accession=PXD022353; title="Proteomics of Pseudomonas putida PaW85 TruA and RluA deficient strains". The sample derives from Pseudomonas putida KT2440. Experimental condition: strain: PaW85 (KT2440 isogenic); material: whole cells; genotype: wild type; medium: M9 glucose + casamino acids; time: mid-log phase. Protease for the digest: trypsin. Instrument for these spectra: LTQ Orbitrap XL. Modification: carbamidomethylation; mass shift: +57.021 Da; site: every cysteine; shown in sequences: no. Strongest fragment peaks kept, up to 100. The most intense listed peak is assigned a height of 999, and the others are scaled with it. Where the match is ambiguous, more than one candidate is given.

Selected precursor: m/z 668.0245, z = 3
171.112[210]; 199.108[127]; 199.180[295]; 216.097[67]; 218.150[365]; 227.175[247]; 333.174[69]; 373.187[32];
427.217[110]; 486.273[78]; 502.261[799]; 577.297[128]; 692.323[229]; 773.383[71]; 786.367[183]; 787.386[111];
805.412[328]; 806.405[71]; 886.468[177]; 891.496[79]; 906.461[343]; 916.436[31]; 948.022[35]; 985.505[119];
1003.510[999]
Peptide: LIVCITEGIPTLDMLDAK [99%]
Chemical formula: C88H152N20O28S2; Intensity explained: 90%; Bonds covered: 10 of 17; From protein: Succinate--CoA ligase [ADP-forming] subunit alpha (sucD, Q88FB3); Taxon: Pseudomonas putida; Residues whose order the peaks leave open: V3-C4, I5-G8, M14-L15, A17-K18
Ion assignments:
171.112  internal-GI
199.108  internal-PT
199.180  a2
218.150  y2
227.175  b2
333.174  y3
373.187  internal-IVC
427.217  internal-PTLD
486.273  b4
502.261  y9++
577.297  y5
692.323  y6
787.386  y7-H2O
805.412  y7
886.468  b8
906.461  y8
985.505  y9-H2O
1003.510  y9